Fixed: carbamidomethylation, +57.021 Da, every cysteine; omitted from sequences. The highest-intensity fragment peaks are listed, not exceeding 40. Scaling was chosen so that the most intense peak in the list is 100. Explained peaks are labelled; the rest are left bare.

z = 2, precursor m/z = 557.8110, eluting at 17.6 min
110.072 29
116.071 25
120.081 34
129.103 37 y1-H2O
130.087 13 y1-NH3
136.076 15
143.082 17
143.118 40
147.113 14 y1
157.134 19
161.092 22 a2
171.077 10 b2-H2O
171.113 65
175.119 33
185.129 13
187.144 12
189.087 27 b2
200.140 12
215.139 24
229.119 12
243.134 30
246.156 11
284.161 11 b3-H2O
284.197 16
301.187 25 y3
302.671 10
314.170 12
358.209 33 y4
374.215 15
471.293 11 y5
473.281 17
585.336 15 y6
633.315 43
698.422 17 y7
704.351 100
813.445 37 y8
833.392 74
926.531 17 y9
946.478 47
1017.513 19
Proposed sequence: STIDLNLGPGK (99%)
Precursor mass error: +4.0 ppm
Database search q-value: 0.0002
Protein match: Tyrosinase copper-binding domain-containing protein (LOC100846615, I1I0X8)
Location: 269-279
Observed mass: 1113.607 Da
Further peaks fit a co-eluting peptide: VALEACVQAR/2 at m/z 558.80, with b2 171.113, y1 175.119, y2 246.156, b3 284.197, y3 374.215, y4 473.281, y5 633.315, y6 704.351, y7 833.392, y8 946.478, y9 1017.513

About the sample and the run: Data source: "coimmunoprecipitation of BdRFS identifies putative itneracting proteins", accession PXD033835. Species sampled: Brachypodium distachyon. The sample: material: leaf; health: healthy; extract: co-immunoprecipitation eluate, in-gel trypsin digest. Peptides were generated by digestion with trypsin. For these measurements the instrument was Q Exactive HF and fragmentation was done by HCD.